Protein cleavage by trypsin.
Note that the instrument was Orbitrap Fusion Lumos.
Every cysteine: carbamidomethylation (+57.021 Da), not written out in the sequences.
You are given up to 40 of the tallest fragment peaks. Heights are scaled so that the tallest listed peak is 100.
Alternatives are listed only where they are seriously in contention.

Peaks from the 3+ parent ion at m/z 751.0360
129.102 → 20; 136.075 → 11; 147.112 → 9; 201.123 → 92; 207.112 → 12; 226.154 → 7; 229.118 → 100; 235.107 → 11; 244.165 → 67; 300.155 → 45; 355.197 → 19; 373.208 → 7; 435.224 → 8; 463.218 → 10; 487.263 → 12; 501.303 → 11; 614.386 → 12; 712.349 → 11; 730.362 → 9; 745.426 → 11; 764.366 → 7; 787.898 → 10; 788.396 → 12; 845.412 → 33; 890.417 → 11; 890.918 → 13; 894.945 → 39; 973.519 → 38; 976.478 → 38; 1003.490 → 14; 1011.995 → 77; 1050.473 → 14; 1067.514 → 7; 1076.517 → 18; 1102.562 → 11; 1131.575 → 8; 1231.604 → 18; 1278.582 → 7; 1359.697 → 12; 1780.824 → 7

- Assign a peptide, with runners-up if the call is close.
  VEAYVDNTKEEPMMLKEPK, probability 99%

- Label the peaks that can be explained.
  229.118 [b2], 201.123 [a2], 1011.995 [y17^2], 244.165 [y2], 300.155 [b3], 894.945 [y15^2], 973.519 [y8], 976.478 [y16^2], 845.412 [y14^2], 129.102 [y1-H2O], 355.197 [y3-H2O], 1076.517 [y18^2], 1231.604 [y10], 788.396 [y13^2 isotope], 207.112 [internal AY-CO], 487.263 [y8^2], 1359.697 [y11], 614.386 [y5], 501.303 [y4], 136.075 [imm. Y], 235.107 [internal AY], 1102.562 [y9], 745.426 [y6], 463.218 [b4], 787.898 [y13^2], 730.362 [internal PMMLKE], 147.112 [y1], 435.224 [a4], 373.208 [y3], 1067.514 [y18-H2O^2], 226.154 [y2-H2O], 1278.582 [b11]

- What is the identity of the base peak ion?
  The ion b2 accounts for m/z 229.118: the first 2 residues (VE), charge 1+.

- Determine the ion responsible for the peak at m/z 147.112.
  The peak at m/z 147.112 comes from y1, that is, the last residue (K), charge 1+.

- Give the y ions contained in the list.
  y1, y2, y3, y4, y5, y6, y8, y9, y10, y11, y13, y14, y15, y16, y17 and y18.